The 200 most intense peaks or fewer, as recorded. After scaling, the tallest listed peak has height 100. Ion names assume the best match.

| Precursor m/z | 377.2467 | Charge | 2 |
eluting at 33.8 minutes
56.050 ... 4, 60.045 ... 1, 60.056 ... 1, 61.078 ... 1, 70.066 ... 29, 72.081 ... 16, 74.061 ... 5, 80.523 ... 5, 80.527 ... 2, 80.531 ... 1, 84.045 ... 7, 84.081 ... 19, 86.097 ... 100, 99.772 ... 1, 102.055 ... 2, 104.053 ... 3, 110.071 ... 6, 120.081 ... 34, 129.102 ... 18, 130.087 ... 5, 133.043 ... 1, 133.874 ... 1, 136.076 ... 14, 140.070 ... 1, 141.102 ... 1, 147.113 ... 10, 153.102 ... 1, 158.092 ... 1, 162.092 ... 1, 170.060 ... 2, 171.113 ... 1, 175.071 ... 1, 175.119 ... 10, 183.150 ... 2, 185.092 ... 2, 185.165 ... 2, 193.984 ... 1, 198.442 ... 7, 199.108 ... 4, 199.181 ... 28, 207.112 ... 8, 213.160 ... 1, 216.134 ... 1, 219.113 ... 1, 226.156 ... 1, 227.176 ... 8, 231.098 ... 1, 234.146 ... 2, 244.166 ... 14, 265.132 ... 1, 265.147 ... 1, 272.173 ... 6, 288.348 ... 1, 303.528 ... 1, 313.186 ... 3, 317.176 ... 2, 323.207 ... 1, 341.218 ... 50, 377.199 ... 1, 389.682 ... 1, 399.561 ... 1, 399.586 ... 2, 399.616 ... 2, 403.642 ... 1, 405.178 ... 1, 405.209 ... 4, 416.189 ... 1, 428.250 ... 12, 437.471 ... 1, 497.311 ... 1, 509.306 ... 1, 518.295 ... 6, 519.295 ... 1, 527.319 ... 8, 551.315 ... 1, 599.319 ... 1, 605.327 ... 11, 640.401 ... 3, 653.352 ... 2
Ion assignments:
* 60.05 = immonium S
* 70.07 = immonium P
* 72.08 = immonium V
* 84.08 = immonium K-NH3
* 86.10 = immonium L/I
* 129.10 = y1-H2O
* 130.09 = y1-NH3
* 147.11 = y1
* 185.09 = int SP
* 185.17 = int LV-CO
* 199.18 = a2
* 213.16 = int LV
* 226.16 = y2-H2O
* 227.18 = b2
* 244.17 = y2
* 323.21 = y3-H2O
* 341.22 = y3
* 428.25 = y4
* 509.31 = y5-H2O
* 527.32 = y5
* 640.40 = y6
Putative peptide: LLVSPPK (0.99)
Chemical formula: C36H64N8O9
Monoisotopic mass: 752.4796 Da
Explained intensity: 64%
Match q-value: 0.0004
Residues the ladder does not order: none

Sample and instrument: The sample was sourced from Schistosoma mansoni. Conditions of this sample: material: esophageal fragment; time: adult, 45 days after mouse infection. The enzyme used for digestion was trypsin.